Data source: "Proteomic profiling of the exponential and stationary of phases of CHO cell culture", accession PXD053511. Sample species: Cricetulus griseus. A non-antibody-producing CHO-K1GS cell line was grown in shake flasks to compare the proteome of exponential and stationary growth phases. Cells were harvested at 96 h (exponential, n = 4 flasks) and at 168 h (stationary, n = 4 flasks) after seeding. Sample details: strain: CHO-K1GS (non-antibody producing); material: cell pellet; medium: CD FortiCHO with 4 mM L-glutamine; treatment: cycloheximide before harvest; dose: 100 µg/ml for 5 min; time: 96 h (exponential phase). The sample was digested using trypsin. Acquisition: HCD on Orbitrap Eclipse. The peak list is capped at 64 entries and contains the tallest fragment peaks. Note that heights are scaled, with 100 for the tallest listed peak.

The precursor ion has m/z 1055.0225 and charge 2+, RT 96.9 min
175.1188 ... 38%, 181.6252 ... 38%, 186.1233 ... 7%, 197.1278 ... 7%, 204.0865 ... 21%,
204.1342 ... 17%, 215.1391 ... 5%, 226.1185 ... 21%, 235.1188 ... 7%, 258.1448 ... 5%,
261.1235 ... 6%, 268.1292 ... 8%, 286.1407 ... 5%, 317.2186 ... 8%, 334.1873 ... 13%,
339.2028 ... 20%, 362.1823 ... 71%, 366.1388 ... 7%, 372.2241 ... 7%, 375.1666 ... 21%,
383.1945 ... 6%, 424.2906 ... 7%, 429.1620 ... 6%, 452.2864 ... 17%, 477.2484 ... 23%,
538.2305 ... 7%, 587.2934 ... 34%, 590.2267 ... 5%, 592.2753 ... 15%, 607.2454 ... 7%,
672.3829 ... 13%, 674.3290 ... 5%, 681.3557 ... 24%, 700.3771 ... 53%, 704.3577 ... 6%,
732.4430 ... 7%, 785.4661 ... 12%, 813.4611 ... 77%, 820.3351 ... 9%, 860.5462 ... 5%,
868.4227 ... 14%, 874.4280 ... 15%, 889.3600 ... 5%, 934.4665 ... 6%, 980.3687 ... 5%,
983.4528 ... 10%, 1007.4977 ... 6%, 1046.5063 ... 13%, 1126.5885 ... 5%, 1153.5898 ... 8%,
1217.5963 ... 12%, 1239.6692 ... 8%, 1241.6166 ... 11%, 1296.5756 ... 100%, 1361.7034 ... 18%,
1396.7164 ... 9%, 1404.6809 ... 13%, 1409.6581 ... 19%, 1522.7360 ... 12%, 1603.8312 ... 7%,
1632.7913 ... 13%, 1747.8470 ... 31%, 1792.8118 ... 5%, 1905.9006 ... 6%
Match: [-17.0265]-QLHPQLLPTDDYLDC[+57.0215]LGK
Estimated confidence: confident
Competing matches: n/a
Modified residues: cyclisation to pyroglutamate on the N-terminus and carbamidomethylation on C15; Elemental formula: C94H145N23O30S; Precursor error: +2.7 ppm; Explained intensity: 67%; Bonds covered: 11 of 17; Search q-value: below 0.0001; Measured neutral mass: 2108.030 Da; Order not fixed by the main ion series: Q1-H3, P4-Q5, P8-D10, G17-K18
Fragment ions:
175.1188 ... 38% n/a, 181.6252 ... 38% n/a, 186.1233 ... 7% y2-H2O+, 197.1278 ... 7% a2+, 204.0865 ... 21% n/a,
204.1342 ... 17% y2+, 215.1391 ... 5% n/a, 226.1185 ... 21% internal-PQ, 235.1188 ... 7% internal-HP, 258.1448 ... 5% n/a,
261.1235 ... 6% n/a, 268.1292 ... 8% n/a, 286.1407 ... 5% n/a, 317.2186 ... 8% y3+, 334.1873 ... 13% a3+,
339.2028 ... 20% internal-PQL, 362.1823 ... 71% b3+, 366.1388 ... 7% n/a, 372.2241 ... 7% n/a, 375.1666 ... 21% n/a,
383.1945 ... 6% n/a, 424.2906 ... 7% n/a, 429.1620 ... 6% internal-PTDD, 452.2864 ... 17% internal-PQLL, 477.2484 ... 23% y4+,
538.2305 ... 7% n/a, 587.2934 ... 34% b5+, 590.2267 ... 5% n/a, 592.2753 ... 15% y5+, 607.2454 ... 7% n/a,
672.3829 ... 13% a6+, 674.3290 ... 5% n/a, 681.3557 ... 24% n/a, 700.3771 ... 53% b6+, 704.3577 ... 6% n/a,
732.4430 ... 7% n/a, 785.4661 ... 12% a7+, 813.4611 ... 77% b7+, 820.3351 ... 9% n/a, 860.5462 ... 5% n/a,
868.4227 ... 14% y7+, 874.4280 ... 15% y15++, 889.3600 ... 5% n/a, 934.4665 ... 6% n/a, 980.3687 ... 5% n/a,
983.4528 ... 10% y8+, 1007.4977 ... 6% n/a, 1046.5063 ... 13% precursor-NH3++, 1126.5885 ... 5% b10+, 1153.5898 ... 8% n/a,
1217.5963 ... 12% n/a, 1239.6692 ... 8% n/a, 1241.6166 ... 11% b11+, 1296.5756 ... 100% y11+, 1361.7034 ... 18% n/a,
1396.7164 ... 9% n/a, 1404.6809 ... 13% b12+, 1409.6581 ... 19% y12+, 1522.7360 ... 12% y13+, 1603.8312 ... 7% n/a,
1632.7913 ... 13% b14+, 1747.8470 ... 31% y15+, 1792.8118 ... 5% b15+, 1905.9006 ... 6% b16+